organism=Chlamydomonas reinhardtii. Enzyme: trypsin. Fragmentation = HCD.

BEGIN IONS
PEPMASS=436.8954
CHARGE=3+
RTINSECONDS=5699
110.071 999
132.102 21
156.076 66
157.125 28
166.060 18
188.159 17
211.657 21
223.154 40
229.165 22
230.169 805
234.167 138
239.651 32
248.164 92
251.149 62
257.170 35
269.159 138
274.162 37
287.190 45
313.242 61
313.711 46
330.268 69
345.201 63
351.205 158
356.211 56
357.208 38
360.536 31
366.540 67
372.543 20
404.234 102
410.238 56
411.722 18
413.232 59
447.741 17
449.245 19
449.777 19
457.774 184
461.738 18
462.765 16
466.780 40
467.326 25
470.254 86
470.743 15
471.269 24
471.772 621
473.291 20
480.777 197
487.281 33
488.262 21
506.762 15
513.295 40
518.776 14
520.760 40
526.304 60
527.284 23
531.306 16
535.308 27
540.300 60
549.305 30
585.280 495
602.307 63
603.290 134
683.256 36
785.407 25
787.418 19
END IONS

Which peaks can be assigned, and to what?
132.102 y1 +L | 269.159 y2 +H | 313.711 y3(2+) +K[TMT6plex] | 287.190 b1 +[TMT6plex]-G | 683.256 b5 | 520.760 b6(2+) +K[TMT6plex] | 251.149 y2-H2O | 356.211 b2-H3PO4 | 413.232 b3-H3PO4 | 470.254 b4-H3PO4 | 585.280 b5-H3PO4 | 471.772 b6-H3PO4(2+) | 540.300 b7-H3PO4(2+) | 404.234 p-H3PO4(3+) | 473.291 internal DK[TMT6plex] | 110.071 Imm-H | 230.169 tag ion

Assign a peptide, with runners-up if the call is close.
  [TMT6plex]-GS[Phospho]GGDK[TMT6plex]HL (prob. 99%)

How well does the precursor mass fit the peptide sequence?
The m/z calculates to 436.8953, so the error is +0.2 ppm.

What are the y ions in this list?
y1, y2 and y3.

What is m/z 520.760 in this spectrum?
The ion b6(2+) accounts for m/z 520.760: the first 6 residues (GSGGDK), charge 2+.